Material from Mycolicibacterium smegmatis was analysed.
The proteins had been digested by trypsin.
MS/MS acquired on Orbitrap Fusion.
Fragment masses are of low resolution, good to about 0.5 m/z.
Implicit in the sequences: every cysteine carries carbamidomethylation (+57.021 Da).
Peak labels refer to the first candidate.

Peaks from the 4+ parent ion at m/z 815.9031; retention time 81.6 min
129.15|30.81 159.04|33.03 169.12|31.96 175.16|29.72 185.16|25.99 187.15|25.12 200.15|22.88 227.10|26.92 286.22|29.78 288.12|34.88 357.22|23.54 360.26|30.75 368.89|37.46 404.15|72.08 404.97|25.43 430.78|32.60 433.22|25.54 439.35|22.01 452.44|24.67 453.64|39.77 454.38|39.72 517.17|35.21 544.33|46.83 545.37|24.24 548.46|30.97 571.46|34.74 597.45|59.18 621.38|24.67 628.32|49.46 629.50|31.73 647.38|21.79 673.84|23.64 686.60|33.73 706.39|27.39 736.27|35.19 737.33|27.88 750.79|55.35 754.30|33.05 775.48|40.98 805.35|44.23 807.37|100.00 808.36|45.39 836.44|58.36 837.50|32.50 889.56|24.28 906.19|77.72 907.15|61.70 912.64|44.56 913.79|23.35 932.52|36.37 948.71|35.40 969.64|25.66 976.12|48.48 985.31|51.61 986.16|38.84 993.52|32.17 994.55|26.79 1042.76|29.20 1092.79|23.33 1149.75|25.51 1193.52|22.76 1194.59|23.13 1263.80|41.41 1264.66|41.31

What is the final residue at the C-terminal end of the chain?
Residue: arginine (R).

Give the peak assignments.
175.16 y1; 571.46 y5; 286.22 y5 2+; 628.32 y6; 775.48 y7; 993.52 y9; 1263.80 y12; 906.19 y17 2+; 985.31 y19 2+; 433.22 b4; 621.38 b6; 736.27 b7; 368.89 b7 2+; 807.37 b8; 404.15 b8 2+; 453.64 b9 2+; 1193.52 b12; 597.45 b12 2+; 357.22 y3-H2O; 1149.75 y11 or y22 2+; 808.36 b8 isotope; 1264.66 y12 isotope

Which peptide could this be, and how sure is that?
SHHAGMDAVGDDVGTPTIHVNGVAFFGPVLSR
Confidence: firm

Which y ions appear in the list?
y1, y5, y6, y7, y9, y12, y17 and y19.

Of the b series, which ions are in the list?
b4, b6, b7, b8, b9 and b12.

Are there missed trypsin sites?
Missed sites: 0.

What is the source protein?
Uncharacterized protein (MSMEG_4688, A0R1B1), residues 134 to 165.